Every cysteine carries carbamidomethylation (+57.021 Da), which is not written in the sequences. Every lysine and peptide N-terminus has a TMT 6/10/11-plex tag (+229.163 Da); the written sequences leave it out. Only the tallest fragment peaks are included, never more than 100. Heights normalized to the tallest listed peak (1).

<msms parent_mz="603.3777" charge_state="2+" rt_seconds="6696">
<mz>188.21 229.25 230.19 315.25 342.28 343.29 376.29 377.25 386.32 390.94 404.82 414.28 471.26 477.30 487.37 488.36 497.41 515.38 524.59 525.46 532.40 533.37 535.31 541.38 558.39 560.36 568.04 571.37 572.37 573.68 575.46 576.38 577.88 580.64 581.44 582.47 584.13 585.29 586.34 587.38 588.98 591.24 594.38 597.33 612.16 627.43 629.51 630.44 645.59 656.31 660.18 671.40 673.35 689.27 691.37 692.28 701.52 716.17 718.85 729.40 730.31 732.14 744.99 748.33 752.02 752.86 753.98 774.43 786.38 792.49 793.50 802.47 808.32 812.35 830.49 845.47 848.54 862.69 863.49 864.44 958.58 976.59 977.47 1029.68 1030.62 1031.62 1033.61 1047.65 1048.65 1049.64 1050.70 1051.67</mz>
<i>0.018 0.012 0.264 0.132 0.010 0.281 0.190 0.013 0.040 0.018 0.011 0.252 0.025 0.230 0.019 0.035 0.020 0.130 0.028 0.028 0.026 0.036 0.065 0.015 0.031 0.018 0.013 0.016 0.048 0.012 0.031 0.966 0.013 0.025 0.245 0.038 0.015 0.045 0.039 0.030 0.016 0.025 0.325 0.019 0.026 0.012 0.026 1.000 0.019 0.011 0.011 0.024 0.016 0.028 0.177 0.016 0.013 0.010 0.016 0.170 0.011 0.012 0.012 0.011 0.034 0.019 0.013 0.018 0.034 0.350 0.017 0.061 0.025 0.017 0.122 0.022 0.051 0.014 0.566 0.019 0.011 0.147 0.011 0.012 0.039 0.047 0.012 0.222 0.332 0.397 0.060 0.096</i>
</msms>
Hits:
* LATDVTK	firm
Molecular formula: C48[13C]8H98N10[15N]2O16 | Calculated monoisotopic mass: 1204.7433 Da | Explained intensity: 62% | Backbone bonds with an ion: 6 of 6 | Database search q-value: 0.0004 | Source protein: Albumin (Alb, P02770) | Residues: 258-264 | Taxon: Rattus norvegicus | Measured neutral mass: 1204.741 Da
What each peak is: 315.25 a1; 343.29 b1; 376.29 y1; 377.25 y1 M+1; 386.32 a2; 414.28 b2; 477.30 y2; 515.38 b3; 558.39 y3-H2O; 576.38 y3; 594.38 precursor-H2O^2; 630.44 b4; 691.37 y4; 692.28 y4 M+1; 729.40 b5; 730.31 b5 M+1; 792.49 y5; 793.50 y5 M+1; 802.47 a6; 830.49 b6; 845.47 y6-H2O; 863.49 y6; 864.44 y6 M+1

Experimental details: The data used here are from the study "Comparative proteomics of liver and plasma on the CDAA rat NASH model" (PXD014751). This one is from Rattus norvegicus. Conditions of this sample: strain: Han Wistar (RjHan:WI); time: 12 weeks on diet; diet: CDAA and CSAA animals mixed in one TMT plex. Cleavage enzyme: trypsin. Peptides were fragmented with CID and the spectra were recorded on Orbitrap Fusion Lumos. The fragment scans are low resolution (about ±0.5 m/z).